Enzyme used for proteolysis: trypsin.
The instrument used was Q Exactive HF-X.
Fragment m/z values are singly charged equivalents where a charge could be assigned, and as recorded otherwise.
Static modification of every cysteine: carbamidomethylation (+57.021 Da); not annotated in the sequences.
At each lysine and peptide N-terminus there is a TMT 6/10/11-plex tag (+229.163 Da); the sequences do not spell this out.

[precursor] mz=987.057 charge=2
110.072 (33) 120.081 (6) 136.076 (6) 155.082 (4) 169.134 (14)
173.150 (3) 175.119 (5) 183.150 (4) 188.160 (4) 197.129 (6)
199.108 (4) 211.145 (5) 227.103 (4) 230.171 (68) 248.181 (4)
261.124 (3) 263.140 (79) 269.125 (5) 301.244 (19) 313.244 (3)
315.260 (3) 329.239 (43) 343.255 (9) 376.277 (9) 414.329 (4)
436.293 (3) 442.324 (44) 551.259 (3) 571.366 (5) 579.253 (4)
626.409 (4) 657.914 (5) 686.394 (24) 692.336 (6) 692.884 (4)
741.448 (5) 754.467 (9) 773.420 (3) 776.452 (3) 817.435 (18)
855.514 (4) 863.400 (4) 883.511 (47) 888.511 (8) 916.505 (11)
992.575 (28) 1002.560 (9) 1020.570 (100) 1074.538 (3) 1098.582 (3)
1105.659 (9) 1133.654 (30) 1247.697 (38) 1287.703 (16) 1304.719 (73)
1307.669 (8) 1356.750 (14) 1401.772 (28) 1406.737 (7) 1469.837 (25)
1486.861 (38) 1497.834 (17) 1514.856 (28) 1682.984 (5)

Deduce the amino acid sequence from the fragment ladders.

Converting the precursor at m/z 987.057 (2+) to neutral mass gives 1972.099 Da.

Reading from the N-terminal end, the b series starts at a proton (1.007):
b1 329.239: +328.232 = V with the terminal +229.16
b2 442.324: +113.085 = L/I
b4 626.409: +184.085 = a gap (could be P + S, in either order)
b5 754.467: +128.058 = Q
b6 883.511: +129.044 = E
b7 1020.570: +137.059 = H
b8 1133.654: +113.084 = L/I
b9 1247.697: +114.043 = N
b10 1304.719: +57.022 = G
b11 1401.772: +97.053 = P
b12 1514.856: +113.084 = L/I
Between the last b ion and the whole peptide (MH+ - H2O): 440.24 = a gap, left open

Sequence with mass gaps: VL<184.085>QEHLNGPL<440.24>. Each L may be isoleucine.

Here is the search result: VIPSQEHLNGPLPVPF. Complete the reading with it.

Gap 184.085 -> PS (184.085)
Gap 440.24 -> PVPF (440.242)
Whole peptide: calculated 1972.098 Da, measured 1972.099.

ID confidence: confident
Labelled peaks:
- immonium H, 110.072
- immonium F, 120.081
- internal GP, 155.082
- internal PV-CO, 169.134
- internal IP-CO, 183.150
- internal PV, 197.129
- internal IP, 211.145
- tag ion, 230.171
- y2, 263.140
- internal NGP, 269.125
- a1, 301.244
- b1, 329.239
- a2, 414.329
- b2, 442.324
- internal PSQEH, 579.253
- b4, 626.409
- internal PSQEHL, 692.336
- b5, 754.467
- a6, 855.514
- b6, 883.511
- a7, 992.575
- b7-H2O, 1002.560
- b7, 1020.570
- a8, 1105.659
- b8, 1133.654
- b9, 1247.697
- b10-NH3, 1287.703
- b10, 1304.719
- b11, 1401.772
- a12, 1486.861
- b12-NH3, 1497.834
- b12, 1514.856